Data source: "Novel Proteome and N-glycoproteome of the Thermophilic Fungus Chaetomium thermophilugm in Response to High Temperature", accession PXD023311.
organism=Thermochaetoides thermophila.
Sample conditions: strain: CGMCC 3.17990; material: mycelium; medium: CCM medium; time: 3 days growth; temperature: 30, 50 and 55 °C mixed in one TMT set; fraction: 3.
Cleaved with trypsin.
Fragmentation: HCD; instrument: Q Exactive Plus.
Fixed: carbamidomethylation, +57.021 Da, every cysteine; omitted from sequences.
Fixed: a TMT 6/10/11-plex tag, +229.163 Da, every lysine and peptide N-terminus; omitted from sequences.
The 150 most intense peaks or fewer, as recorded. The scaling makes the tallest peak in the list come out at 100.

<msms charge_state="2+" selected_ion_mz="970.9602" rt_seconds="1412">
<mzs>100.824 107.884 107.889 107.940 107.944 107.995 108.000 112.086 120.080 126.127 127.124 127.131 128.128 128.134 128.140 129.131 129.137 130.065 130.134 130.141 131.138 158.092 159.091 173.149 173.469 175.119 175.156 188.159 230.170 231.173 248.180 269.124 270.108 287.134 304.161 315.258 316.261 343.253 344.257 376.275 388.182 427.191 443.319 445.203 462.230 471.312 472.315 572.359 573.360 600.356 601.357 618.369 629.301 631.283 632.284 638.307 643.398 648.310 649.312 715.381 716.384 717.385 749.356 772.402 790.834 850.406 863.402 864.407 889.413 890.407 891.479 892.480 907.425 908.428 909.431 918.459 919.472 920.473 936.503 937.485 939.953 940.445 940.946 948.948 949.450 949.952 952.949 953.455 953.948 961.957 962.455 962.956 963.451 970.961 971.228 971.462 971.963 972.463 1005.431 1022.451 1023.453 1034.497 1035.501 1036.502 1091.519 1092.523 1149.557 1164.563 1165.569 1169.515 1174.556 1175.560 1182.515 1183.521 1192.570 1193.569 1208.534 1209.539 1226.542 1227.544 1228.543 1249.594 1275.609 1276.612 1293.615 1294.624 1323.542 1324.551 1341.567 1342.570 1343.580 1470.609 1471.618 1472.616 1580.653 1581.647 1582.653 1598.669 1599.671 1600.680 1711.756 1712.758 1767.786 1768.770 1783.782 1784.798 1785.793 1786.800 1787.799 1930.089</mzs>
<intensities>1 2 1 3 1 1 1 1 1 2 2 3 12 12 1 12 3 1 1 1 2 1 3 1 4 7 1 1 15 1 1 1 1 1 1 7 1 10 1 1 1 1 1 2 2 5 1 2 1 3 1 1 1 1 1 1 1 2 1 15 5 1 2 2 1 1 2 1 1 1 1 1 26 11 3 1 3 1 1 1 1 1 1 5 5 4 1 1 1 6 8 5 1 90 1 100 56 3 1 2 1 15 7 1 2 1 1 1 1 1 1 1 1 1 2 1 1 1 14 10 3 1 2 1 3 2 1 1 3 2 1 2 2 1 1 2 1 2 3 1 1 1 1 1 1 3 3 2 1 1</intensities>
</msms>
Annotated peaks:
175.119: y1
304.161: y2
462.230: y4
648.310: y5
749.356: y6
850.406: y7
907.425: y8
1022.451: y9
1169.515: y10
1226.542: y11
1341.567: y12
1470.609: y13
1598.669: y14
343.253: b1
471.312: b2
600.356: b3
715.381: b4
772.402: b5
919.472: b6
1034.497: b7
1091.519: b8
1192.570: b9
1293.615: b10
158.092: y1-NH3
287.134: y2-NH3
388.182: y3-NH3
445.203: y4-NH3
631.283: y5-NH3
889.413: y8-H2O
890.407: y8-NH3
1005.431: y9-NH3
1208.534: y11-H2O
1324.551: y12-NH3
1580.653: y14-H2O
1581.647: y14-NH3
790.834: y14-H2O^2
1174.556: b9-H2O
1275.609: b10-H2O
315.258: a1
443.319: a2
572.359: a3
891.479: a6
961.957: precursor-H2O^2
962.455: precursor-NH3^2
970.961: precursor^2
112.086: R-NH3 immonium
120.080: F immonium
159.091: W immonium
230.170: cleaved tag
126.127: reporter
127.124: reporter
127.131: reporter
128.128: reporter
128.134: reporter
128.140: reporter
129.131: reporter
129.137: reporter
130.134: reporter
130.141: reporter
131.138: reporter
231.173: cleaved tag+i
316.261: a1+i
344.257: b1+i
472.315: b2+i
573.360: a3+i
601.357: b3+i
632.284: y5-NH3+i
649.312: y5+i
716.384: b4+i
717.385: b4+2i
892.480: a6+i
908.428: y8+i
909.431: y8+2i
920.473: b6+i
962.956: precursor-NH3^2+i
963.451: precursor-NH3^2+2i
971.462: precursor^2+i
971.963: precursor^2+2i
972.463: precursor^2+3i
1023.453: y9+i
1035.501: b7+i
1036.502: b7+2i
1092.523: b8+i
1175.560: b9-H2O+i
1193.569: b9+i
1209.539: y11-H2O+i
1227.544: y11+i
1228.543: y11+2i
1276.612: b10-H2O+i
1294.624: b10+i
1342.570: y12+i
1343.580: y12+2i
1471.618: y13+i
1472.616: y13+2i
1582.653: y14-NH3+i
1599.671: y14+i
1600.680: y14+2i
ID: IQEDGFDGTTWGTER
Est. probability: 0.99
Alternative assignments: n/a
Error: -2.9 ppm
Share of listed intensity explained: 90%
Bonds covered: 13 of 14
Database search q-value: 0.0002
Source protein: lytic cellulose monooxygenase (C4-dehydrogenating) (CTHT_0068920, G0SH69)
Location: 126-140
Species: Chaetomium thermophilum
Measured neutral mass: 1939.906 Da